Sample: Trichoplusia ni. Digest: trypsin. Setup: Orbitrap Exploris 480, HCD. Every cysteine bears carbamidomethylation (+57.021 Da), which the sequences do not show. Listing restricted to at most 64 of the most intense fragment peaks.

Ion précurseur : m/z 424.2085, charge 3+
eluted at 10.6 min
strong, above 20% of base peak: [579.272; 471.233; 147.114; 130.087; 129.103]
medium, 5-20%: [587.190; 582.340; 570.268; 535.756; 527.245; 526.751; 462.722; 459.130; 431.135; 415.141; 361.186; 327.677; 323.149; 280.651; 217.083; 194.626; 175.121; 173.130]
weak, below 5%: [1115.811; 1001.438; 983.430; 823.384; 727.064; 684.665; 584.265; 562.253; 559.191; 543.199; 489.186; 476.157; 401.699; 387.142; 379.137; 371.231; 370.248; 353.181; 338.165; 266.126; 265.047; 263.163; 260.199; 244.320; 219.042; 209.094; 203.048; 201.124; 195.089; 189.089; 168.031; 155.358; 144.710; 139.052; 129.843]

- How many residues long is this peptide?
  11 residues long.

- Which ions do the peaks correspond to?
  {"175.12": "y1 +R", "361.19": "y3 +GE", "327.68": "y5++ +HR", "471.23": "y8++ +TGE", "535.76": "y9++ +E", "579.27": "y10++ +S", "201.12": "b2 +IS", "823.38": "y7-NH3", "462.72": "y8-NH3++", "526.75": "y9-H2O++", "527.25": "y9-NH3++", "570.27": "y10-H2O++", "173.13": "a2", "189.09": "internal SE-CO", "217.08": "internal SE"}

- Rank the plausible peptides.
  ISETGEHRGER (99%)

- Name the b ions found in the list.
  b2.

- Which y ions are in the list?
  y1, y3, y5, y8, y9 and y10.

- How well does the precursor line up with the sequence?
  Using the theoretical m/z of 424.2093, one obtains an error of -2.0 ppm.